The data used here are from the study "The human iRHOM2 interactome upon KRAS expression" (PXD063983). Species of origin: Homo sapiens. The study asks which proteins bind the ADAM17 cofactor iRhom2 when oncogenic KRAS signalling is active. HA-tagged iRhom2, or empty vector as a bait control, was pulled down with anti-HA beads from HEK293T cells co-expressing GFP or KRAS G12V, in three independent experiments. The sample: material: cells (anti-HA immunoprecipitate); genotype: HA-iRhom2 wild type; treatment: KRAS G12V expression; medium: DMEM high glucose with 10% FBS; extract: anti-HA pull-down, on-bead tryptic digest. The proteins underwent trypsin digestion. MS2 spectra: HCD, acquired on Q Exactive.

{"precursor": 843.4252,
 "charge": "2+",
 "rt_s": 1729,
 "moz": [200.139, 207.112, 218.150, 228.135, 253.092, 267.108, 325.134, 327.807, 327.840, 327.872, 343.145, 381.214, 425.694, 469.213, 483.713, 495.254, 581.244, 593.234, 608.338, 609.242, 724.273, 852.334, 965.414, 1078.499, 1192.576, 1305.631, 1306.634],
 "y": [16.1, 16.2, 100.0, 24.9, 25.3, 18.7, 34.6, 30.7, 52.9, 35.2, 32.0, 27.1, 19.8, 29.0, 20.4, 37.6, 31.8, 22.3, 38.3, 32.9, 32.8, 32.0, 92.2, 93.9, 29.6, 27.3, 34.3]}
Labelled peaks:
y2 +AK: 218.150
y3 +Y: 381.214
y4 +N: 495.254
y5 +L: 608.338
b3 +C[Pyro-carbamidomethyl]KA: 343.145
b5 +EH: 609.242
b6 +D: 724.273
b7 +Q: 852.334
b8 +L: 965.414
b9 +L: 1078.499
b11 +LN: 1305.631
y2-H2O: 200.139
b3-H2O: 325.134
internal-LN: 228.135
internal-HD: 253.092
internal-EH: 267.108
b11 isotope: 1306.634
Matches:
1. C[Pyro-carbamidomethyl]KAEHDQLLLNYAK	medium